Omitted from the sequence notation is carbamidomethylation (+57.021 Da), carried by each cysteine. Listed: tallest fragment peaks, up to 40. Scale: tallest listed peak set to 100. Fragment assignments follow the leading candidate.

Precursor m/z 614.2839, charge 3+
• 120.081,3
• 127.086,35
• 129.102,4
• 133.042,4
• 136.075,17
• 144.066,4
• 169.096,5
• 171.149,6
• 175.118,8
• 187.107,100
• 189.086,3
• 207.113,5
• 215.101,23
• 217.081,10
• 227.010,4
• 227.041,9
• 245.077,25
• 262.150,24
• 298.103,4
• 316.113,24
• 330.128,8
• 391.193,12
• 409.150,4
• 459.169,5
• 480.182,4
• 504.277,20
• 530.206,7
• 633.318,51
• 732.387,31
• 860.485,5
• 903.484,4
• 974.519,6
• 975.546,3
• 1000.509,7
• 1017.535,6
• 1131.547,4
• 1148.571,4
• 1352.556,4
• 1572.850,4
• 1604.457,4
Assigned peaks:
mz,ion
175.118,y1
262.150,y2
391.193,y3
504.277,y4
633.318,y5
732.387,y6
903.484,y7
1017.535,y8
1148.571,y9
215.101,b2
330.128,b3
459.169,b4
530.206,b5
1000.509,y8-NH3
1131.547,y9-NH3
187.107,a2
189.086,internal ES-CO
217.081,internal ES
245.077,internal DE
298.103,internal DEA-H2O
316.113,internal DEA
409.150,internal YMN
136.075,Imm-Y
ID: DVDEAYMNK[Carbamyl]VELESR
Estimated confidence: very likely
Formula: C76H121N21O30S
Monoisotopic mass: 1839.8309 Da
Mass error: -0.6 ppm
Explained intensity: 78%
Cleavages seen: 13 of 14
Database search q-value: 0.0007
From protein: Keratin, type II cytoskeletal 8 (KRT8, P05787)
Position in protein: 199-213
Order not fixed by the main ion series: D1-V2

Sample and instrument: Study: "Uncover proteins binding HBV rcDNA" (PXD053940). The sample analysed here came from Homo sapiens. Experimental condition: strain: HepG2-NTCP-K7; material: cell extract; time: 5 min; extract: streptavidin bead pull-down, urea elution. Proteins were proteolysed with trypsin. The peptide ions were fragmented by HCD; the mass spectrometer was Orbitrap Exploris 480.